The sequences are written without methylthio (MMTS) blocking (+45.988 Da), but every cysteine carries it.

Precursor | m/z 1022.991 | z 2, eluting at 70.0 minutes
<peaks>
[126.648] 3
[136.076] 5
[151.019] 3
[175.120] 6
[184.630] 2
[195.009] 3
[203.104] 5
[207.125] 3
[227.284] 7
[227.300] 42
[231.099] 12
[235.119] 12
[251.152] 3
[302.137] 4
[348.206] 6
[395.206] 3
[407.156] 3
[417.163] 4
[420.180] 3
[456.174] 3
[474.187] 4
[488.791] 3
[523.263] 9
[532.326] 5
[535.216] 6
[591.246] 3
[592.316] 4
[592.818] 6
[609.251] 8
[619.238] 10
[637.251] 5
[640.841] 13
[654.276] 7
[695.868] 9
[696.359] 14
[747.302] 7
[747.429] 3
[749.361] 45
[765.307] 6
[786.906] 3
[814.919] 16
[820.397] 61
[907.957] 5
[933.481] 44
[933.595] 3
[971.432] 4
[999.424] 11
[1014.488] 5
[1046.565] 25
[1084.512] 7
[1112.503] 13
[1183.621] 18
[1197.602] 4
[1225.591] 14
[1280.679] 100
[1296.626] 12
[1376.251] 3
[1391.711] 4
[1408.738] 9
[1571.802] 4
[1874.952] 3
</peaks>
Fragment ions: 175.120 is y1 | 395.206 is y3 | 523.263 is y4 | 749.361 is y6 | 820.397 is y7 | 933.481 is y8 | 1046.565 is y9 | 1183.621 is y10 | 592.316 is y10++ | 1280.679 is y11 | 640.841 is y11++ | 1408.738 is y12 | 1571.802 is y13 | 814.919 is y14++ | 231.099 is b2 | 302.137 is b3 | 417.163 is b4 | 474.187 is b5 | 637.251 is b6 | 765.307 is b7 | 999.424 is b9 | 1112.503 is b10 | 1225.591 is b11 | 1296.626 is b12 | 1391.711 is y12-NH3 | 695.868 is y12-H2O++ | 696.359 is y12-NH3++ | 456.174 is b5-H2O | 619.238 is b6-H2O | 747.302 is b7-H2O | 203.104 is a2 | 609.251 is a6 | 1084.512 is a10 | 1197.602 is a11 | 1014.488 is precursor-NH3++ | 207.125 is int. PH-CO | 235.119 is int. PH | 251.152 is int. HL | 348.206 is int. PHL | 407.156 is int. ADGY | 532.326 is int. PHLIA | 136.076 is immonium Y
Hits:
  TEADGYQPHLIAPEQGYR | 99%
PTMs: none | Chemical formula: C90H133N25O30 | Theoretical neutral mass: 2043.9650 Da | Matched intensity: 83% | Bond coverage: 14 of 17 | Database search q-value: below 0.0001 | Measured neutral mass: 2043.967 Da | Order taken from the database: T1-E2, P13-E14, G16-Y17

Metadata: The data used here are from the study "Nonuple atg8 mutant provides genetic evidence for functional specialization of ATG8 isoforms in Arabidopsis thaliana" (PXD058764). The biological source of the sample is Arabidopsis thaliana. Recorded for this sample: strain: Col-0; material: seedlings, 7-day-old; extract: streptavidin pull-down of biotinylated proteins, on-bead trypsin digest. Protease: trypsin. Instrument and fragmentation method: Orbitrap Exploris 480, HCD.